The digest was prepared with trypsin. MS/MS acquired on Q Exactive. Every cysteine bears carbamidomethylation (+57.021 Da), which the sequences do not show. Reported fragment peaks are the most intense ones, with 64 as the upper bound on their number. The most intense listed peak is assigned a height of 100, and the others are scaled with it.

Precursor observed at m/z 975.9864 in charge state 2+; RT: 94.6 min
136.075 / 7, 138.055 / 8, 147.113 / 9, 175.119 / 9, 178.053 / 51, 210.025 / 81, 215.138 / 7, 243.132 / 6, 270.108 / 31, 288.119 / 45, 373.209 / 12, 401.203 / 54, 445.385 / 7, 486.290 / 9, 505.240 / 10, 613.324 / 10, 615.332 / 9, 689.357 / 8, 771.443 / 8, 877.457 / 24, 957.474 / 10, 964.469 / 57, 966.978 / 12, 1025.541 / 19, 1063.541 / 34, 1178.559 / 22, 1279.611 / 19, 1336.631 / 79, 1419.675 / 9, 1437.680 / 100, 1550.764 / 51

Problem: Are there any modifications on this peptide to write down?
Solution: No modifications to list.

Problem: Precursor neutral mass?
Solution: 1949.958 Da; that is (m/z − 1.00728) times 2.

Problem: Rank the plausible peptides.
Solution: GTEIITGTDVSSTAIESNR
How sure: 99%

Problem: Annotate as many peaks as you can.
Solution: y1 at 175.119, internal IT at 215.138, internal EI at 243.132, b3-H2O at 270.108, b3 at 288.119, a4 at 373.209, b4 at 401.203, y4 at 505.240, b6 at 615.332, y6 at 689.357, y9 at 964.469, prec-H2O 2+ at 966.978, y10 at 1063.541, y11 at 1178.559, y12 at 1279.611, y13 at 1336.631, y14-H2O at 1419.675, y14 at 1437.680, y15 at 1550.764

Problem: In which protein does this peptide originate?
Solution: SAXO downstream of blistered (Sdb, A1Z9M5), residues 3622 to 3640.

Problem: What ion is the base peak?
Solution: The signal at m/z 1437.680 corresponds to y14, namely the last 14 residues (TGTDVSSTAIESNR), charge 1+.

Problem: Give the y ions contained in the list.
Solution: y1, y4, y6, y9, y10, y11, y12, y13, y14 and y15.

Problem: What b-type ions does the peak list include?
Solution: b3, b4 and b6.